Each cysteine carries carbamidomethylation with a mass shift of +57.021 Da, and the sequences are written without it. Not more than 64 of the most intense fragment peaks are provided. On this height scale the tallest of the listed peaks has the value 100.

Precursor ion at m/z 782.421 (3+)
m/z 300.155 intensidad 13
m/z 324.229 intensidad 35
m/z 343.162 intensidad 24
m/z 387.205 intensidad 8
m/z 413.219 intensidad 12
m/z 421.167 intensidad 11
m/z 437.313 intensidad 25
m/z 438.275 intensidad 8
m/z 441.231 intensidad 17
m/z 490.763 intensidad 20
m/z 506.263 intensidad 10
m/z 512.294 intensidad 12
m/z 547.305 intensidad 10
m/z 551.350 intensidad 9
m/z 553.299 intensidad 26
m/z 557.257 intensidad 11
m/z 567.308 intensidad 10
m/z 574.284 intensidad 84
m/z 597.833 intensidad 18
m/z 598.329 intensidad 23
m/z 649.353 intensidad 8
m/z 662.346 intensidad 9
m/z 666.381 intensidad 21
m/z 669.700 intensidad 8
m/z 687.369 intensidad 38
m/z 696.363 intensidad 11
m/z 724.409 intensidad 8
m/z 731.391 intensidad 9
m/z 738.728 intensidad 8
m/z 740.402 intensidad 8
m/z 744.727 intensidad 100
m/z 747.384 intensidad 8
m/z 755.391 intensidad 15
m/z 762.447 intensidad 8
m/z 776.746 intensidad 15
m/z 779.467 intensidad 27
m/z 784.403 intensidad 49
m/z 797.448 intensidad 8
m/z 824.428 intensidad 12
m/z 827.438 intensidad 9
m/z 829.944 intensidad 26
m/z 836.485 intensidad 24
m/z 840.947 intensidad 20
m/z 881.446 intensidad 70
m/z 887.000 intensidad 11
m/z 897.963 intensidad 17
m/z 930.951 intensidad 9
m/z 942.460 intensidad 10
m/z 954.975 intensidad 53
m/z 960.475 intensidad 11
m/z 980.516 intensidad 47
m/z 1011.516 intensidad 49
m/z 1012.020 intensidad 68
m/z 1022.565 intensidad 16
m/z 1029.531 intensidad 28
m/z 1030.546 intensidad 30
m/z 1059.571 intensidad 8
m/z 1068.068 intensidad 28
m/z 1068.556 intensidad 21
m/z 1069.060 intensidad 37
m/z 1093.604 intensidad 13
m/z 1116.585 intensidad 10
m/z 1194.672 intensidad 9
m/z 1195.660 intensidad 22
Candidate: no peptide assigned

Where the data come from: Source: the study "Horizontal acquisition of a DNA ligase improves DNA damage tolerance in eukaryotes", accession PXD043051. The sample was sourced from Adineta vaga. Sample details: material: whole animal soluble protein extract. The protein sample was treated with trypsin for digestion. Mass spectrometer used: timsTOF Pro.